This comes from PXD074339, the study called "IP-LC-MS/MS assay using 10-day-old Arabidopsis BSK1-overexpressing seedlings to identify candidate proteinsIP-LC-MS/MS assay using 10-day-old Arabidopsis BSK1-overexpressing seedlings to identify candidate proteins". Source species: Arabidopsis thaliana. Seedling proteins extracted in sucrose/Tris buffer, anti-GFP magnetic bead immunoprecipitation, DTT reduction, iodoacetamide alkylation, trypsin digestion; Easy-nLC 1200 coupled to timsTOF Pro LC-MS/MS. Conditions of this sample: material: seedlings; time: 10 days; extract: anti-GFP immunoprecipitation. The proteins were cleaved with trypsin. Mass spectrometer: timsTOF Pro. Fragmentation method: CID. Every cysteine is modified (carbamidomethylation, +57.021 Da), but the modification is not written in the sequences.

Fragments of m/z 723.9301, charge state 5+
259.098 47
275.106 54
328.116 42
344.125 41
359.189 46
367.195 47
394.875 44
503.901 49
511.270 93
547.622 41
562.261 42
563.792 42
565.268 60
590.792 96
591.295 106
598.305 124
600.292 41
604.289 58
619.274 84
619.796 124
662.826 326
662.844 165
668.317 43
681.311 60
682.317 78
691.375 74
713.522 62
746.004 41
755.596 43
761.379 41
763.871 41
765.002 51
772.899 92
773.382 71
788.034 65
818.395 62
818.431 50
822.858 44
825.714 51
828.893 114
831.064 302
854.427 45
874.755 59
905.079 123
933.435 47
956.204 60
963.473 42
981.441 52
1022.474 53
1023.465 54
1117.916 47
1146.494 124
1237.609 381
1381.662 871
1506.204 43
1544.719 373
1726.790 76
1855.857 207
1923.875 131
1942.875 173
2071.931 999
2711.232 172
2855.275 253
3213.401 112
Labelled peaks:
ion	m/z
b19	2071.931
y14	1381.662
y12	1237.609
y15	1544.719
y13^2+	662.826
y24^3+	831.064
y28	2855.275
b17	1855.857
b18	1942.875
y26	2711.232
b5	598.305
b21^2+	1146.494
y16-17^2+	828.893
y11^2+ iso1	591.295
y11^2+	590.792
b4	511.270
b17^3+	619.274
y14-18^2+	682.317
b16	1726.790
b7	818.395
y27^3+	933.435
b6	761.379
y15-18^2+	763.871
Shortlist: {"RPEQSYGSGYGGRTETESEYGSGGGGRTEVEYGR": "90%"}
Error: +6.8 ppm | Protein: Uncharacterized protein At5g39570 (At5g39570, Q9FKA5) | Protein positions: 139-172 | Order not fixed by the main ion series: R1-Q4, G9-Y10, G11-T16, G24-R34